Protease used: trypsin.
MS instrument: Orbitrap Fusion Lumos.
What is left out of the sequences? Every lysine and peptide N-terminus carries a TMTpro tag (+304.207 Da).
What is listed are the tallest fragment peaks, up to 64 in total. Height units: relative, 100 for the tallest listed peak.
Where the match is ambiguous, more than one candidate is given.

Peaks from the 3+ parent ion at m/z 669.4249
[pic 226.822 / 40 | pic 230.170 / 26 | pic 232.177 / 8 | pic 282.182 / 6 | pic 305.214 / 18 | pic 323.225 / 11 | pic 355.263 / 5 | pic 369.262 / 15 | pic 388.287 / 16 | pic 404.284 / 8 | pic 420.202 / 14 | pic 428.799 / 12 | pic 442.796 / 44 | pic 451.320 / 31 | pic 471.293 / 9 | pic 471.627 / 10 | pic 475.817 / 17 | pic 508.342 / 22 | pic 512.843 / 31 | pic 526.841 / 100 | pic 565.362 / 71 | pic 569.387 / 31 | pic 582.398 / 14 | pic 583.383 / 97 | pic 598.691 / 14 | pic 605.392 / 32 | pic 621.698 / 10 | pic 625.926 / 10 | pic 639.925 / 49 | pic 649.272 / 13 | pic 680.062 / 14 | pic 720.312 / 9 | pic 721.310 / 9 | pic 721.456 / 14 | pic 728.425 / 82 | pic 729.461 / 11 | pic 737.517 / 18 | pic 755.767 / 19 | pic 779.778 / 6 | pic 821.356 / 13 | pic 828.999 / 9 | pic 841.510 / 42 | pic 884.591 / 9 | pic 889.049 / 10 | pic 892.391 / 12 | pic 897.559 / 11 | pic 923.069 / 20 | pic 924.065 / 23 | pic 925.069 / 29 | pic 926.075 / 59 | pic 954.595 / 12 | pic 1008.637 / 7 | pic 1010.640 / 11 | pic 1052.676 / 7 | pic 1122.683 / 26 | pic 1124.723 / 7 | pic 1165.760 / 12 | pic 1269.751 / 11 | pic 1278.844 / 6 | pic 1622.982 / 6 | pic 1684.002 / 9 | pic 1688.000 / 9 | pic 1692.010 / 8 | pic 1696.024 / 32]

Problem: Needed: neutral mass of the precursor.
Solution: Neutral mass = 3 × (m/z − 1.00728) = 2005.253 Da.

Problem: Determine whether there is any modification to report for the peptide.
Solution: The answer is no.

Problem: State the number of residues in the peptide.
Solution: 10 amino acid residues.

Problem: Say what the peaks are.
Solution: [(451.320, "y_1"), (508.342, "y_2"), (565.362, "y_3"), (728.425, "y_4"), (841.510, "y_5"), (954.595, "y_6"), (1122.683, "y_8"), (1269.751, "y_9"), (737.517, "b_1"), (369.262, "b_1^2"), (884.591, "b_2"), (442.796, "b_2^2"), (1052.676, "b_4"), (526.841, "b_4^2"), (1165.760, "b_5"), (583.383, "b_5^2"), (1278.844, "b_6"), (639.925, "b_6^2"), (721.456, "b_7^2"), (282.182, "int. PAI"), (305.214, "whole tag")]

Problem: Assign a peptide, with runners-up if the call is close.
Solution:
1. KFPAIIYGGK (confidence 99%)

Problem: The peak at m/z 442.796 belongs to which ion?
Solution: m/z 442.796 is assigned as b_2^2, that is, the first 2 residues (KF), charge 2+.

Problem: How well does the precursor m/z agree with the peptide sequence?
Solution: -0.9 ppm, based on a calculated m/z of 669.4255.